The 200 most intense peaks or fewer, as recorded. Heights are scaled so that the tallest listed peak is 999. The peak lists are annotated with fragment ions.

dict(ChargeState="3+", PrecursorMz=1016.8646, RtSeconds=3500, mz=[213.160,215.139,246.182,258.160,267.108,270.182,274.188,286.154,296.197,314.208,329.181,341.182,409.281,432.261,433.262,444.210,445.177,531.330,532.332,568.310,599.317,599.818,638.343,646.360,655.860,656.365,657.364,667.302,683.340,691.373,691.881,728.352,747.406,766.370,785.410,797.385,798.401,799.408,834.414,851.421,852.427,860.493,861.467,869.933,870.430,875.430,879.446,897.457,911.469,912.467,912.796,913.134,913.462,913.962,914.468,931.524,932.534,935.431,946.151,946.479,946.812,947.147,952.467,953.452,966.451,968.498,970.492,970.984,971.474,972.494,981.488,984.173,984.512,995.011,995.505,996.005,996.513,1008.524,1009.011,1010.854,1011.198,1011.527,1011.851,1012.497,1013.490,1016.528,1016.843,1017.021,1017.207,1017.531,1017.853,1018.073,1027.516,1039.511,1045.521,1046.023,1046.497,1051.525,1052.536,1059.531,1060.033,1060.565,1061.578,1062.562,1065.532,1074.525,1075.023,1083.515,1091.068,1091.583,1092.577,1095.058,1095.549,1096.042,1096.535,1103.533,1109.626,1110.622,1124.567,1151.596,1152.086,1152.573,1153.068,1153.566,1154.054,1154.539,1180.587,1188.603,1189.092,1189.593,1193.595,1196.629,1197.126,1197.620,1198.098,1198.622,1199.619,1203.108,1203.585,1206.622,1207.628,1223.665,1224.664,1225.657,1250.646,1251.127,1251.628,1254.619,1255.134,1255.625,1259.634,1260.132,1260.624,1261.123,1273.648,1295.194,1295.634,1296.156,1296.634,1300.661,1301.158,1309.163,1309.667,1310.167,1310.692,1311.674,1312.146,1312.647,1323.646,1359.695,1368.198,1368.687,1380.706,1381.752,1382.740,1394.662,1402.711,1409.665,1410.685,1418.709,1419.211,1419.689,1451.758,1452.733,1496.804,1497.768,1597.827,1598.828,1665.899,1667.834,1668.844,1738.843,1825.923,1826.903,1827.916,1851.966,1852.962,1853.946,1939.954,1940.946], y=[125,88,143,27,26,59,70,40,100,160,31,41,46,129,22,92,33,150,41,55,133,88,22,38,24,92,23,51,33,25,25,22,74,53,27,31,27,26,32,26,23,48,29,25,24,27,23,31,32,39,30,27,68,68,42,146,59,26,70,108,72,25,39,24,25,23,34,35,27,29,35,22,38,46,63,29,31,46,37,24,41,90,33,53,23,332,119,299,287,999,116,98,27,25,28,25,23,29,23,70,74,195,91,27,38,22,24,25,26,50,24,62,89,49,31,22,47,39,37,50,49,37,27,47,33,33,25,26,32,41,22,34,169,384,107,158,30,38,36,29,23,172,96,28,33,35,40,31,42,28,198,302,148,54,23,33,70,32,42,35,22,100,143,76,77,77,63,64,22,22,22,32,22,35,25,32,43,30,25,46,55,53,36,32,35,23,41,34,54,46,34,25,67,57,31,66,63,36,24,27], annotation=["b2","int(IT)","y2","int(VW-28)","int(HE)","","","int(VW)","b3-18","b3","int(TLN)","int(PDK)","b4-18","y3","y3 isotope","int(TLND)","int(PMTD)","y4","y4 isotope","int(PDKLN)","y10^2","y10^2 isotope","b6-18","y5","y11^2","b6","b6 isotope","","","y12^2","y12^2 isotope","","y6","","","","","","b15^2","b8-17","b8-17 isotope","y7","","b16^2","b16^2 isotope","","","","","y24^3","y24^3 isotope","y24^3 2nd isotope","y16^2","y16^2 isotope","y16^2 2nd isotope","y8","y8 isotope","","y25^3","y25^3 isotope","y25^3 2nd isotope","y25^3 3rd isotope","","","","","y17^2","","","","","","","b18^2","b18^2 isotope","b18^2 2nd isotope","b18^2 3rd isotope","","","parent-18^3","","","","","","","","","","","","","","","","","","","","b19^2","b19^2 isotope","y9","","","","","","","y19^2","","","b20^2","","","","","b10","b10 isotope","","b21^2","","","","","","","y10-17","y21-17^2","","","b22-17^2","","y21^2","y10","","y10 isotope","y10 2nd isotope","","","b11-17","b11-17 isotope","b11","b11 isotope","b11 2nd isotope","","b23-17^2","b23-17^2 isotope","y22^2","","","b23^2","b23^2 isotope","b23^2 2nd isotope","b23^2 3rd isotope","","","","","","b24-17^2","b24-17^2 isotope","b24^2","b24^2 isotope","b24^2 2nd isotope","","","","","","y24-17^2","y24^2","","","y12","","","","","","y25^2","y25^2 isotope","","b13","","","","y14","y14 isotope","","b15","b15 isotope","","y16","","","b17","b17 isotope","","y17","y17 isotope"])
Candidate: VITLNDPDKLNPMTDALHEALTDVWVK
How sure: confident, 99%
Mods: none | Chemical formula: C136H218N34O43S | Precursor mass error: +2.7 ppm | Explained intensity: 53% | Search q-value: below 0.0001 | Source protein: Enoyl-CoA hydratase (FRAAL5483, Q0REJ3) | Protein positions: 19-45 | Stretches of unproven order: V1-I2, L4-N5, P7-D8, K9-L10, P12-M13, T14-D15, V26-K27

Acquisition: The sample derives from Frankia alni ACN14a. Sample details: strain: ACN14a. Proteins were proteolysed with trypsin. Data were collected on Q Exactive.